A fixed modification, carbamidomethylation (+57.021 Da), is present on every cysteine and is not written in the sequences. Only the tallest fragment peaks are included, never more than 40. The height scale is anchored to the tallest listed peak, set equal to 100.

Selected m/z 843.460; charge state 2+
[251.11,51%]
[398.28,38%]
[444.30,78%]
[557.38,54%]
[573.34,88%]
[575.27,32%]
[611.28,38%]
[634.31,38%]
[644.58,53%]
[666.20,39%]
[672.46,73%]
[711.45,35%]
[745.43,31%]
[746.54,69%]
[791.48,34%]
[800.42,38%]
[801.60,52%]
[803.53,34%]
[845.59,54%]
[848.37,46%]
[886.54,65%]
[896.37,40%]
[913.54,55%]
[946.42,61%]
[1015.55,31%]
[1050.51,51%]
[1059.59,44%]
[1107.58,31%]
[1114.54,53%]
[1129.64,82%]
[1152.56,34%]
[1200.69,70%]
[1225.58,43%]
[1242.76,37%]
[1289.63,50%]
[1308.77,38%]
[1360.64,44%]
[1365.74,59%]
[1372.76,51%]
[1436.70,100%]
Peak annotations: {"y4": 444.30, "y5 +I": 557.38, "y6 +D": 672.46, "y7 +Q": 800.42, "y8 +I": 913.54, "b8": 886.54, "b10 +QD": 1129.64, "b11 +I": 1242.76}
Leading candidate: LNVCASQIQDIGVLR
Estimated confidence: good
Modifications: only the fixed ones
Molecular formula: C71H124N22O23S
Share of listed intensity explained: 24%
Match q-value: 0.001
Species: Leishmania donovani
Stretches of unproven order: L1-Q7, G12-R15

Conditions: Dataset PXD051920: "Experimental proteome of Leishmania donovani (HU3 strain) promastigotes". The sample originates from Leishmania donovani. Sample conditions: strain: HU3; material: promastigote cells; time: mid-logarithmic growth phase; medium: RPMI with 10% fetal bovine serum and hemin. Digested with trypsin. What were the spectra measured on? LTQ Orbitrap Velos. Fragment tolerance: 0.5 m/z.